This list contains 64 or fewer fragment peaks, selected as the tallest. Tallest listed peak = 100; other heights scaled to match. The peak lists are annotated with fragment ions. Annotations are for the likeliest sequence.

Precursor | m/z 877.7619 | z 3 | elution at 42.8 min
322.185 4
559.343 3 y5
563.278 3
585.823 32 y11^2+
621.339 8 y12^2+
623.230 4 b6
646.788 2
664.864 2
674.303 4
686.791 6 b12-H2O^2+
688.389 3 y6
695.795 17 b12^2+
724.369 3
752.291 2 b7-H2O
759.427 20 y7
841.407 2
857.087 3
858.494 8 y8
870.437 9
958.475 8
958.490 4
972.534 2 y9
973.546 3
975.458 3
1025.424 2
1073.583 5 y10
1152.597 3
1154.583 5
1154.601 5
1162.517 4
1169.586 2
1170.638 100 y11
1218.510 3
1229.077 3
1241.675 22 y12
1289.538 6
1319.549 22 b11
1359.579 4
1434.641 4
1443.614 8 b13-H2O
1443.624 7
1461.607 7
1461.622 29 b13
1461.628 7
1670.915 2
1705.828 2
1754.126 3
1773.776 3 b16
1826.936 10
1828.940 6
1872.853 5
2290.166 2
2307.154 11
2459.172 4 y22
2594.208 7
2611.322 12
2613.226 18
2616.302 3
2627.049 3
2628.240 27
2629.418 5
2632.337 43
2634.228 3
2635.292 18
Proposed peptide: ATSSM[Oxidation]EFEKYEAAPTNVAEEVIAK
Est. probability: 0.90
Mods: oxidation on M5
Chemical formula: C114H179N27O42S
Matched intensity: 50%
Bond coverage: 11 of 23
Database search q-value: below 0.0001
Species: Chryseobacterium nematophagum
Measured neutral mass: 2630.264 Da

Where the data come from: Sample source (organism): Chryseobacterium nematophagum. Sample conditions: material: culture supernatant (secreted proteins); time: overnight culture; extract: TCA precipitation. Peptides were generated by digestion with trypsin. Instrument of acquisition: timsTOF HT.